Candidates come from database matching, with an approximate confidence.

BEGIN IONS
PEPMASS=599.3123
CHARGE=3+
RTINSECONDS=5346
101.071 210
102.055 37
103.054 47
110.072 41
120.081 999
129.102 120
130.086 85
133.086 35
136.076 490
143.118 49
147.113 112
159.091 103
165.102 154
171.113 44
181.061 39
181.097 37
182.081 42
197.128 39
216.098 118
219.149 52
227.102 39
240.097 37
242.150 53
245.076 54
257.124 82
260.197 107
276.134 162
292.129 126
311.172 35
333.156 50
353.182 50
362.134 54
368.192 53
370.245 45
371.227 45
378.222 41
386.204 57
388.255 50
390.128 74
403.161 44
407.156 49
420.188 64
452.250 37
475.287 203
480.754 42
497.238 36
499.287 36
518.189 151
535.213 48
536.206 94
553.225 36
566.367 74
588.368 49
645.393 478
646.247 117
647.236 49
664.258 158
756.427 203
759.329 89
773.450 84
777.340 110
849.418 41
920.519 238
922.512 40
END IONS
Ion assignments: 147.11 is y1 +K, 260.20 is y2 +L, 388.26 is y3 +Q, 475.29 is y4 +S, 588.37 is y5 +L, 645.39 is y6 +G, 773.45 is y7 +Q, 920.52 is y8 +F, 245.08 is b2 +ED, 664.26 is b5 +YQQ, 777.34 is b6 +L, 129.10 is y1-H2O, 130.09 is y1-NH3, 370.25 is y3-H2O, 371.23 is y3-NH3, 756.43 is y7-NH3, 378.22 is y7-H2O++, 452.25 is y8-NH3++, 390.13 is b3-H2O, 518.19 is b4-H2O, 646.25 is b5-H2O, 647.24 is b5-NH3, 759.33 is b6-H2O, 102.06 is a1, 143.12 is internal GL-CO, 171.11 is internal GL, 216.10 is internal SQ, 242.15 is internal QL, 257.12 is internal QQ, 276.13 is internal FQ, 292.13 is internal YQ, 333.16 is internal FQG, 386.20 is internal QGLS, 407.16 is internal DYQ, 420.19 is internal YQQ, 535.21 is internal DYQQ, 101.07 is immonium Q, 120.08 is immonium F, 136.08 is immonium Y
Call: EDYQQLVFQGLSQLK, 99%
PTMs: none
Monoisotopic mass: 1794.9152 Da
Error: -0.1 ppm
Bonds covered: 11 of 14
Measured neutral mass: 1794.915 Da
Order not shown by the fragments: E1-D2, Y3-Q5

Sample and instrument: Material from Drosophila melanogaster was analysed. The proteins had been digested by trypsin. Instrument and fragmentation method: Q Exactive, HCD.